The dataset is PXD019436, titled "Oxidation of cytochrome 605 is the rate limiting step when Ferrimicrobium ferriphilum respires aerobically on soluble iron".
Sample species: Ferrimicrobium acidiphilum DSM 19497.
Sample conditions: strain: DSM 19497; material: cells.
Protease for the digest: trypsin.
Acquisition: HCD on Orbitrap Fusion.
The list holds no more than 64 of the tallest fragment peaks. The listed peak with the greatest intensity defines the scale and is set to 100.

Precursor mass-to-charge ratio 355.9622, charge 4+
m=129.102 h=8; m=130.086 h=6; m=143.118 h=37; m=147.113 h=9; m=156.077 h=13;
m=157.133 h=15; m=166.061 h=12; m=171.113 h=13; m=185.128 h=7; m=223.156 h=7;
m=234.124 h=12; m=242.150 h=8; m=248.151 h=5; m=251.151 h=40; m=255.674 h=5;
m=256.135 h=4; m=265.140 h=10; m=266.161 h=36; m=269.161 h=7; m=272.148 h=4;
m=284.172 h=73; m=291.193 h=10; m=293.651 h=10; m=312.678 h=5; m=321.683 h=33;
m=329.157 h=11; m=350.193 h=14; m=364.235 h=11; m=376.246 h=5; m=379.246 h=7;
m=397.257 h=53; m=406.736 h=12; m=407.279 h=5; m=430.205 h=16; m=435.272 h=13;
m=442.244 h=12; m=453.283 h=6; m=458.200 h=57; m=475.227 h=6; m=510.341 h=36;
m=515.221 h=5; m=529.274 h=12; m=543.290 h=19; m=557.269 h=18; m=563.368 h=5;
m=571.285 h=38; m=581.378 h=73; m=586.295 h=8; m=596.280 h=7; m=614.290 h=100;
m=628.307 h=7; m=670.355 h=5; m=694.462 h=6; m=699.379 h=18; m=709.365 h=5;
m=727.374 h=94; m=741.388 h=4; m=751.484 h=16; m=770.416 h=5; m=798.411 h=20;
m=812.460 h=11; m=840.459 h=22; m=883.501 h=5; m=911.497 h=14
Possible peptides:
  LGRDEVGLAIIHK, 99%
Formula: C63H109N19O18
Monoisotopic mass: 1419.8198 Da
Share of listed intensity explained: 69%
Bond coverage: 10 of 12
Observed mass: 1419.820 Da
Order not shown by the fragments: L1-G2, R3-D4
Peaks accounted for: y_1-H2O at 129.102, y_1-NH3 at 130.086, a_2 at 143.118, y_1 at 147.113, int. LA-CO at 157.133, b_2 at 171.113, int. LA at 185.128, int. IH-CO at 223.156, int. GLA at 242.150, int. IH at 251.151, y_4^2 at 255.674, y_2-H2O at 266.161, y_2 at 284.172, y_5^2 at 291.193, int. GRD at 329.157, int. IIH at 364.235, y_7^2 at 376.246, y_3-H2O at 379.246, y_3 at 397.257, int. AIIH at 435.272, b_4 at 442.244, int. GRDE at 458.200, y_4 at 510.341, a_5 at 543.290, b_5 at 571.285, y_5 at 581.378, b_6 at 670.355, y_6 at 694.462, a_7 at 699.379, b_7-H2O at 709.365, b_7 at 727.374, y_7 at 751.484, a_8 at 812.460, b_8 at 840.459, a_9 at 883.501, b_9 at 911.497